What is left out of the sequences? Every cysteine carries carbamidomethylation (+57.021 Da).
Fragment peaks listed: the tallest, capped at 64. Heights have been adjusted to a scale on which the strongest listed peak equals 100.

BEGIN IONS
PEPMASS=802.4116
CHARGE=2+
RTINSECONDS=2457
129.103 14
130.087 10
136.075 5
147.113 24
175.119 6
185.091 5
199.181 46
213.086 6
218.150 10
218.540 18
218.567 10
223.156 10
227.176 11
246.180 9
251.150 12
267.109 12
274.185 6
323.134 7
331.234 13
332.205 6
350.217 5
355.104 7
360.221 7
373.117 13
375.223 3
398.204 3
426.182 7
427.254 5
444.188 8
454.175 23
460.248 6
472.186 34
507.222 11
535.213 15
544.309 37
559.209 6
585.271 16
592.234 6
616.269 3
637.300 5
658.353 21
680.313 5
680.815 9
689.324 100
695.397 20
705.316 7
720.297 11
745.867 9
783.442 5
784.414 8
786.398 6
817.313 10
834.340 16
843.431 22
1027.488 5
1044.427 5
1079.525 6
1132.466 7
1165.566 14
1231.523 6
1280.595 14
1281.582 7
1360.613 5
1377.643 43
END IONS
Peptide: IIPDN(-nh3)GPAGQNPSNVK
Reliability: likely, 70%
Other candidates: something else, unlikely, 30%
Neutral mass: 1602.809 Da
Peak labels: 129.10 -> y1-H2O, 130.09 -> y1-NH3, 147.11 -> y1, 185.09 -> internal-PS, 199.18 -> a2, 213.09 -> internal-PD, 227.18 -> b2, 246.18 -> y2, 323.13 -> internal-N(-nh3)GPA, 360.22 -> y3, 398.20 -> internal-PSNV, 535.21 -> internal-PDN(-nh3)GPA, 544.31 -> y5, 658.35 -> y6, 680.31 -> y14-H2O++, 680.82 -> y14-NH3++, 689.32 -> y14++, 745.87 -> y15++, 843.43 -> y8, 1165.57 -> y12, 1280.60 -> y13, 1360.61 -> y14-NH3, 1377.64 -> y14

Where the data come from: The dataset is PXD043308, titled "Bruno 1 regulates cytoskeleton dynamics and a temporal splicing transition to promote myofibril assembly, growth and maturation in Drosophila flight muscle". Sample species: Drosophila melanogaster. Conditions of this sample: material: flight muscle. Enzyme used for proteolysis: trypsin. Spectra were recorded on Q Exactive HF using HCD fragmentation.